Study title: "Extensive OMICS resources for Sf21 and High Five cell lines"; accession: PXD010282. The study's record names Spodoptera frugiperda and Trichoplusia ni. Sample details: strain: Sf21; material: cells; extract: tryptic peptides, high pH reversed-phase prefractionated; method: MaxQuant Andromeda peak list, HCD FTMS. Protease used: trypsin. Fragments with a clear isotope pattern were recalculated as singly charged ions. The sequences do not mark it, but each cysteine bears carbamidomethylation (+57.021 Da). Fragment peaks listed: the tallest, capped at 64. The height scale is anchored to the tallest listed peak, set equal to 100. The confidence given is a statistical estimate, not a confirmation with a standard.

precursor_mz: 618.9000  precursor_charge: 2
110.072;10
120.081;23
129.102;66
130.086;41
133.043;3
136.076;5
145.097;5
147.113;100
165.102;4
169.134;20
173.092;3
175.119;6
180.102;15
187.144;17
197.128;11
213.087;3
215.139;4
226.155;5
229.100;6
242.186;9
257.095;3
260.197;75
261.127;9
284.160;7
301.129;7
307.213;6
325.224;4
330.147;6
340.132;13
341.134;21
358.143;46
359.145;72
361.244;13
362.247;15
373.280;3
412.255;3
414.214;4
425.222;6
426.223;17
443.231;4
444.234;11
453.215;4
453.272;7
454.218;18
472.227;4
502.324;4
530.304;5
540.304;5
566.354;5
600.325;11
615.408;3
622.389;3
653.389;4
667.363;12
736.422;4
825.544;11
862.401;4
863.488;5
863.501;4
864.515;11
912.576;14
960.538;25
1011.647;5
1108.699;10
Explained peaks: y1+ +K (147.113); y2+ +L (260.197); y3+ +I (373.280); y4+ +E (502.324); y5+ +I (615.408); y7+ +PI (825.544); y8+ +S (912.576); y9+ +V (1011.647); y10+ +P (1108.699); b2+ +KP (226.155); b3+ +V (325.224); b4+ +S (412.255); b6+ +PI (622.389); b8+ +IE (864.515); y1-H2O+ (129.102); y1-NH3+ (130.086); y2-H2O+ (242.186); b3-H2O+ (307.213); int PVS (284.160); int PIIE (453.272); int PIIEI (566.354)
Peptide candidates:
1. KPVSPIIEILK, very strong, 99%
Molecular formula: C59H105N13O15; Theoretical neutral mass: 1235.7853 Da; Error: +0.1 ppm; Explained intensity: 44%; Cleavages seen: 9 of 10; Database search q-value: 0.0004